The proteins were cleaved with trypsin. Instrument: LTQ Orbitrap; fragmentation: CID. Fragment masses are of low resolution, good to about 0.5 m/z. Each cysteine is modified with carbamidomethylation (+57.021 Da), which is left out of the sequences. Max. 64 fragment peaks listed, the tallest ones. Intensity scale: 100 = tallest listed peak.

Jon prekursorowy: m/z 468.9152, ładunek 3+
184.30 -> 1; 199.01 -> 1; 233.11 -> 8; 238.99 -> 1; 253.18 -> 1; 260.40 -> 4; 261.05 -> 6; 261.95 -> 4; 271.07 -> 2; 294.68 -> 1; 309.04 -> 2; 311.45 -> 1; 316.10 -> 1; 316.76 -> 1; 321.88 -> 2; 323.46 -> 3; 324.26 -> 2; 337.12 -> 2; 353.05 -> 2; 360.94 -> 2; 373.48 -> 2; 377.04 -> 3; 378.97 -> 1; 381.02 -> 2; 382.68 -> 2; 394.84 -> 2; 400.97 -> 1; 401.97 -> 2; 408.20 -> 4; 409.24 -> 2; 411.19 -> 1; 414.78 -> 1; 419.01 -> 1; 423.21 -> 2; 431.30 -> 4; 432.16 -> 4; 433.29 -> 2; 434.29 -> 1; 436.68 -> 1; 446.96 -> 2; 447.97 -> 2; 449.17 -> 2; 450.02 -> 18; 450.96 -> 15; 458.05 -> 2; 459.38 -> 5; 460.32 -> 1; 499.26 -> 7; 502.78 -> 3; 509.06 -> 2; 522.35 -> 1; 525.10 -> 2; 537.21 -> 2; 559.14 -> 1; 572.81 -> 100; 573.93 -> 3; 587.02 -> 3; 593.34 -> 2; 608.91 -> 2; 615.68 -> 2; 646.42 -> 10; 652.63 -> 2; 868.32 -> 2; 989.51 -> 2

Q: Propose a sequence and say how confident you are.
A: LFFEDLVARSAH
Estimated probability: 0.98

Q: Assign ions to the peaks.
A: {"233.11": "a2", "261.05": "b2", "408.20": "b3", "459.38": "b8-H2O++", "499.26": "y9++", "537.21": "b4", "572.81": "y10++", "646.42": "y11++"}

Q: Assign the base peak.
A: m/z 572.81 represents y10++, namely the last 10 residues (FEDLVARSAH), charge 2+.

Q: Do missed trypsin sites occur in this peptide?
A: 1 skipped, after R9.

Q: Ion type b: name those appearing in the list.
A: b2, b3 and b4.

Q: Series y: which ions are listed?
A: y9, y10 and y11.